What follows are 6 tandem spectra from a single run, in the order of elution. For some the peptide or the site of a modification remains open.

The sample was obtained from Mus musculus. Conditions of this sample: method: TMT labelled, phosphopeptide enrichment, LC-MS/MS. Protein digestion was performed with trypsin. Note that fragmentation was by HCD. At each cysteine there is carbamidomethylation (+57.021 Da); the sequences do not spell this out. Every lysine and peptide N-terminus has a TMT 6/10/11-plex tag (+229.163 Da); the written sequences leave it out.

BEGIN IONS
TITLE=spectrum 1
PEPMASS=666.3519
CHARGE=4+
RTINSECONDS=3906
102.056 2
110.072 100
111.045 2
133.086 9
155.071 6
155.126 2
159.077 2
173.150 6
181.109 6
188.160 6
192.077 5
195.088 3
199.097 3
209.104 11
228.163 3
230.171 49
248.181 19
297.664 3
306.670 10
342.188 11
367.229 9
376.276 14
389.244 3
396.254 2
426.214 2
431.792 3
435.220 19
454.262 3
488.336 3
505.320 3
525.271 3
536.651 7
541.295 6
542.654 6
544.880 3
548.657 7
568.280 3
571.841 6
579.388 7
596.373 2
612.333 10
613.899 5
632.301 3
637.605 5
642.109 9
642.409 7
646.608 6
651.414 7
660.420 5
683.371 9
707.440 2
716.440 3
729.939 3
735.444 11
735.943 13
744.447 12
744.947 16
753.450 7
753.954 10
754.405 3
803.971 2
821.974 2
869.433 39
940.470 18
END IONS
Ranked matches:
  HSSAAADAHGEGSS[+79.9663]LLKEK (medium)
  HSSAAADAHGEGS[+79.9663]SLLKEK (very low)
These differ only in where the modification sits.
Annotation, taking the likeliest candidate: immonium H = 110.07, intact tag = 230.17, b7 = 869.43, b7 2+ = 435.22, b8 = 940.47, y10-H3PO4 2+ isotope = 744.95, y1 = 376.28, y10-H3PO4 2+ = 744.45, b5 2+ = 342.19, internal AH = 209.10, b4 2+ = 306.67, b4 = 612.33, b5 = 683.37, b1 = 367.23, y8-H3PO4 2+ = 651.41, y6-H3PO4 2+ = 579.39, internal AH-CO = 181.11, b3 = 541.30, b2 = 454.26, y5 2+ = 544.88, y4 2+ = 488.34, b11 2+ = 632.30, internal HG = 195.09, b6 = 754.41, b4-H2O 2+ = 297.66, y2 = 505.32, y3 2+ = 431.79, b7-H2O 2+ = 426.21, internal SA = 159.08, immonium E = 102.06

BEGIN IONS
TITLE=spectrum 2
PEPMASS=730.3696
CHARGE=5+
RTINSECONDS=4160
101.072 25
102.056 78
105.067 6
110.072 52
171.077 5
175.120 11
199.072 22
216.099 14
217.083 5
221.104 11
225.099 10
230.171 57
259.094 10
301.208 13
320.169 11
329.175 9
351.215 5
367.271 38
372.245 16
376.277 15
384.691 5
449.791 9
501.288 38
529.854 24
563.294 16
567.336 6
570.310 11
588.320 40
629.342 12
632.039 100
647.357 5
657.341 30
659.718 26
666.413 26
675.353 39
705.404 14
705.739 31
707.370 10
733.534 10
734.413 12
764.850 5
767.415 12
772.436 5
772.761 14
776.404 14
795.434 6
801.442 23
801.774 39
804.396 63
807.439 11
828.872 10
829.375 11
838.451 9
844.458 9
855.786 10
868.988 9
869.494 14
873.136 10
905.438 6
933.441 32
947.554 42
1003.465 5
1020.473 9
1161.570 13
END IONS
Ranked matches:
  AAESSEESQSNSHT[+79.9663]PPRPDCLPLDKK (low)
  AAESSEESQSNS[+79.9663]HTPPRPDCLPLDKK (very low)
  AAESSEESQS[+79.9663]NSHTPPRPDCLPLDKK (very low)
These differ only in where the modification sits.
Annotation, taking the likeliest candidate: y12 3+ = 632.04, immonium E = 102.06, b6 = 804.40, intact tag = 230.17, immonium H = 110.07, y12 2+ = 947.55, b4 = 588.32, b5 = 675.35, y2 2+ = 367.27, b3 = 501.29, b7 = 933.44, b5-H2O = 657.34, y7 2+ = 666.41, immonium Q = 101.07, y5 2+ = 529.85, internal ES-H2O = 199.07, b2 = 372.25, internal PPRPD = 563.29, y1 = 376.28, a6 = 776.40, internal SQ = 216.10, b1 = 301.21, b4-H2O = 570.31, b14-H3PO4 2+ isotope = 829.38, y2 = 733.53, internal EE = 259.09, b14-H3PO4 2+ = 828.87, internal SH = 225.10, b8 = 1020.47, y10 3+ = 567.34, a7 = 905.44, internal ES = 217.08, internal PPR = 351.22, a5 = 647.36

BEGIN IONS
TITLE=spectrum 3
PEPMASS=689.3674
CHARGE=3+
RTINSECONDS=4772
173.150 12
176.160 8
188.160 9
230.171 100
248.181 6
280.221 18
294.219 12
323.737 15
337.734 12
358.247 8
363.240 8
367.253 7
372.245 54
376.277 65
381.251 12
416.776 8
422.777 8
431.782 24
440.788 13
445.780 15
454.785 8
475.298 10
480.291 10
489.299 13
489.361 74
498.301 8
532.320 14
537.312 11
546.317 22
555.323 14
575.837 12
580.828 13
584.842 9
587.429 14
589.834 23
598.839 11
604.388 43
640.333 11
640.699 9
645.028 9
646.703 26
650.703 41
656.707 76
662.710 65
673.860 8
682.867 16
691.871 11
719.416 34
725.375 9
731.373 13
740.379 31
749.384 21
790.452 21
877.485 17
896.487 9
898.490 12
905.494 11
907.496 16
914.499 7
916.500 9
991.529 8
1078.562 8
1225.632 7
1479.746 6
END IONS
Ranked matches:
  KSS[+79.9663]FSNSADDIK (fairly high)
Mods: phosphorylation on S3; Error: +4.9 ppm; Order not fixed by the main ion series: none
Annotation: intact tag = 230.17, p-H3PO4 3+ = 656.71, y2 = 489.36, y1 = 376.28, b3-H3PO4 2+ = 372.25, y3 = 604.39, y4 = 719.42, b10-H3PO4 2+ = 740.38, b7-H3PO4 2+ = 589.83, b6-H3PO4 2+ = 546.32, y5 = 790.45, y6 = 877.49, b9-H3PO4 2+ = 682.87, b4-H3PO4 2+ = 445.78, b1 = 587.43, b5-H3PO4 2+ = 489.30, b1 2+ = 294.22, b2 2+ = 337.73, y7 = 991.53, y8 = 1078.56, y9 = 1225.63, b10-H3PO4 = 1479.75

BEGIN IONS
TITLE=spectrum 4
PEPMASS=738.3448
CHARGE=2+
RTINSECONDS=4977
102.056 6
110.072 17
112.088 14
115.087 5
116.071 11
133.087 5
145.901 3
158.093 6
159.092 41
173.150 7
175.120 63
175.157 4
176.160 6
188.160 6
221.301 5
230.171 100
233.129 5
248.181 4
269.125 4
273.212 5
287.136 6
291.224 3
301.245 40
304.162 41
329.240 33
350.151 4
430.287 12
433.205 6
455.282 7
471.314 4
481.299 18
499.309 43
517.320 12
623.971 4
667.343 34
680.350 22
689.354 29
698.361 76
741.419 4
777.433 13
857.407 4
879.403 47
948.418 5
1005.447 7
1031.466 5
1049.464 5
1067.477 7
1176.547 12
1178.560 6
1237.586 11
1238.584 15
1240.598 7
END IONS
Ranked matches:
  VTS[+79.9663]PYWEER (high)
Mods: phosphorylation on S3; Error: +3.7 ppm; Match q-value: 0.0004; Order not fixed by the main ion series: P4-Y5
Annotation: intact tag = 230.17, y1 = 175.12, y6 = 879.40, b3-H3PO4 = 499.31, y2 = 304.16, immonium W = 159.09, a1 = 301.25, b1 = 329.24, p-H3PO4 2+ = 689.35, immonium R-NH3 = 112.09, b2 = 430.29, y1-NH3 = 158.09, y2-NH3 = 287.14, immonium E = 102.06, y3 = 433.21, y8-H3PO4 = 1049.46, y7-H3PO4 = 948.42, b5 = 857.41, internal YW = 350.15

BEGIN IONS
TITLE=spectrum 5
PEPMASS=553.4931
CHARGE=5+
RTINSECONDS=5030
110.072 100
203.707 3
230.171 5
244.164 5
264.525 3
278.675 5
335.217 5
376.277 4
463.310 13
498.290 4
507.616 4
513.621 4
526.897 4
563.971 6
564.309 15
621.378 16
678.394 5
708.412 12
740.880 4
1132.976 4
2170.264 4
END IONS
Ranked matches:
  TRS[+79.9663]LPDRTPFHTSLHSGTSK (medium)
  T[+79.9663]RSLPDRTPFHTSLHSGTSK (very low)
These differ only in where the modification sits.
Annotation, taking the likeliest candidate: immonium H = 110.07, y4 = 621.38, y2 = 463.31, y5 = 708.41, b4-H3PO4 2+ = 335.22, b3-H3PO4 2+ = 278.68, b2 2+ = 244.16, intact tag = 230.17, y1 = 376.28, b10 2+ = 740.88

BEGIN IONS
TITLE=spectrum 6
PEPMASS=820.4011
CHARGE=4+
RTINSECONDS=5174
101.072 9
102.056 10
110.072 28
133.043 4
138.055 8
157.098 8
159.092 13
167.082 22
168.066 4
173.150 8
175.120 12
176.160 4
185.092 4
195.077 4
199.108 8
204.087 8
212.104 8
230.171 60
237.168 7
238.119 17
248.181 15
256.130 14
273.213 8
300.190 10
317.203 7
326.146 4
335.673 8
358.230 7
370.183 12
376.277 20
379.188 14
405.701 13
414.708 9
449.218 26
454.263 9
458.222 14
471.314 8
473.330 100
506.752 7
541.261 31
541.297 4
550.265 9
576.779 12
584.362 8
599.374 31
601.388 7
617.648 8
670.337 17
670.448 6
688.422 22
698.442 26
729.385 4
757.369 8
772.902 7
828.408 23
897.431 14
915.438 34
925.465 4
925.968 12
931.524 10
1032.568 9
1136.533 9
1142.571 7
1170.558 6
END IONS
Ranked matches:
  SHSESASPSALSSSPNNLS[+79.9663]PTGWSQPK (very low)
  SHSESASPSALSSS[+79.9663]PNNLSPTGWSQPK (very low)
  SHSESASPS[+79.9663]ALSSSPNNLSPTGWSQPK (very low)
  SHSESASPSALSS[+79.9663]SPNNLSPTGWSQPK (very low)
These differ only in where the modification sits.
Annotation, taking the likeliest candidate: y2 = 473.33, intact tag = 230.17, b7 = 915.44, b9-H2O 2+ = 541.26, immonium H = 110.07, b7-H2O 2+ = 449.22, b6 = 828.41, y4 = 688.42, internal SP-H2O = 167.08, y1 = 376.28, internal ASP-H2O = 238.12, b4 = 670.34, internal ASP = 256.13, b5 2+ = 379.19, b7 2+ = 458.22, b7-H2O = 897.43, b6-H2O 2+ = 405.70, immonium W = 159.09, b10-H2O 2+ = 576.78, b5-H2O 2+ = 370.18, y6 = 931.52, immonium E = 102.06, immonium Q = 101.07, y7 = 1032.57, b9 2+ = 550.27, b2 = 454.26, b6 2+ = 414.71, b4 2+ = 335.67, internal PN = 212.10, y3-NH3 = 584.36, b5 = 757.37, internal SP-CO = 157.10, internal PT = 199.11, y2 2+ = 237.17, b1 = 317.20, a10 = 1142.57, b8 2+ = 506.75, y3 = 601.39, b10 = 1170.56, b3 = 541.30, internal PNN = 326.15, internal SP = 185.09